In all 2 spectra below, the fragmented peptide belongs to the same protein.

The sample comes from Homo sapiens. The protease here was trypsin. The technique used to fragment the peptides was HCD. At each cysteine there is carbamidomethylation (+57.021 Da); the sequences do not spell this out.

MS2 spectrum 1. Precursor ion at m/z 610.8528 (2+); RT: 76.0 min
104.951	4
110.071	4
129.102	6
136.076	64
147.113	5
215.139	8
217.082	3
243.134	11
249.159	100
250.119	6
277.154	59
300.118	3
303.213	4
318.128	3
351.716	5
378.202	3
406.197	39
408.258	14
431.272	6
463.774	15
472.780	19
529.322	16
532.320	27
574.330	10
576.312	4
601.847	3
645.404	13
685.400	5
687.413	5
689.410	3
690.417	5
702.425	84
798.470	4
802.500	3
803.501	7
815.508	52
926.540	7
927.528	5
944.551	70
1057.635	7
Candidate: YLELGITQRK - confident
Peaks accounted for: 249.159 a2; 702.425 y6; 944.551 y8; 136.076 Y immonium; 277.154 b2; 815.508 y7; 406.197 b3; 532.320 y4; 472.780 y8²⁺; 529.322 y9²⁺; 463.774 y8-H2O²⁺; 408.258 y7²⁺; 645.404 y5; 243.134 int LE; 215.139 int IT; 1057.635 y9; 926.540 y8-H2O; 129.102 y1-H2O; 431.272 y3; 927.528 y8-NH3; 685.400 y6-NH3; 147.113 y1; 351.716 y6²⁺; 303.213 y2; 601.847 precursor-H2O²⁺; 378.202 a3

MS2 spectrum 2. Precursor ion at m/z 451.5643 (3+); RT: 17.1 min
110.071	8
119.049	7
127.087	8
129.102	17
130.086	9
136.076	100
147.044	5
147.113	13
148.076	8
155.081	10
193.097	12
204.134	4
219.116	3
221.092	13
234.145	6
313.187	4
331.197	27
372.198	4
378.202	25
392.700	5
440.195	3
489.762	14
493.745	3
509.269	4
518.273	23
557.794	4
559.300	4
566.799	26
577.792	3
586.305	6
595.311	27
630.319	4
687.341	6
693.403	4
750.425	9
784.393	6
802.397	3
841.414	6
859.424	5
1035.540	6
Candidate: YGPGPMGPKHPSK - confident
Peaks accounted for: 136.076 Y immonium; 595.311 y12²⁺; 331.197 y3; 566.799 y11²⁺; 378.202 y11³⁺; 518.273 y10²⁺; 129.102 y1-H2O; 489.762 y9²⁺; 147.113 y1; 221.092 b2; 193.097 a2; 155.081 int GP; 130.086 y1-NH3; 750.425 y7; 127.087 int GP-CO; 110.071 H immonium; 1035.540 y10; 586.305 y12-H2O²⁺; 234.145 y2; 693.403 y6; 313.187 y3-H2O; 557.794 y11-H2O²⁺; 509.269 y10-H2O²⁺; 440.195 int PGPMG

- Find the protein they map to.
  Protein bassoon (BSN, Q9UPA5).